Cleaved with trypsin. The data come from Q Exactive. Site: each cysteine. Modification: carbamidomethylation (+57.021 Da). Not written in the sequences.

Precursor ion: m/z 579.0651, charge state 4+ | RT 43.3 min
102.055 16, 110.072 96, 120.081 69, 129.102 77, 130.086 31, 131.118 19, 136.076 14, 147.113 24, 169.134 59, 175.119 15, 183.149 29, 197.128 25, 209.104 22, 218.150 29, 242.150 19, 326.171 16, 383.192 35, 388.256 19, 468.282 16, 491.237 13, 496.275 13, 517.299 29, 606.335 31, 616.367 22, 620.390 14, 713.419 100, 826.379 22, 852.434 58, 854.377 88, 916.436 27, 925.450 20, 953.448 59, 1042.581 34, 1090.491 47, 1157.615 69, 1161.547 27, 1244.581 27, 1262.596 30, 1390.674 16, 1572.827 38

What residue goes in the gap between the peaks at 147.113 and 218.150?
The residue mass of alanine (A) is 71.037, which matches the gap of 71.037.

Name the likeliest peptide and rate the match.
* RGYNSFEVHATKPLPVEGIAK [0.99]

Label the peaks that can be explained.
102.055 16 immonium E, 110.072 96 immonium H, 120.081 69 immonium F, 129.102 77 y1-H2O+, 130.086 31 y1-NH3+, 131.118 19 unknown, 136.076 14 immonium Y, 147.113 24 y1+, 169.134 59 internal-PV-CO, 175.119 15 unknown, 183.149 29 unknown, 197.128 25 internal-PV, 209.104 22 internal-HA, 218.150 29 y2+, 242.150 19 internal-GIA, 326.171 16 internal-PVE, 383.192 35 internal-PVEG, 388.256 19 y4+, 468.282 16 unknown, 491.237 13 b4+, 496.275 13 internal-PVEGI, 517.299 29 y5+, 606.335 31 unknown, 616.367 22 y6+, 620.390 14 unknown, 713.419 100 y7+, 826.379 22 a7+, 852.434 58 unknown, 854.377 88 b7+, 916.436 27 unknown, 925.450 20 a8+, 953.448 59 b8+, 1042.581 34 unknown, 1090.491 47 unknown, 1157.615 69 unknown, 1161.547 27 b10+, 1244.581 27 b11-H2O+, 1262.596 30 b11+, 1390.674 16 b12+, 1572.827 38 unknown

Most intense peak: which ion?
m/z: 713.419 | Ion: y7+ | Description: the last 7 residues (PVEGIAK), charge 1+

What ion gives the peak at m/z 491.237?
The signal at m/z 491.237 corresponds to b4+, namely the first 4 residues (RGYN), charge 1+.

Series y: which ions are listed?
y1, y2, y4, y5, y6 and y7.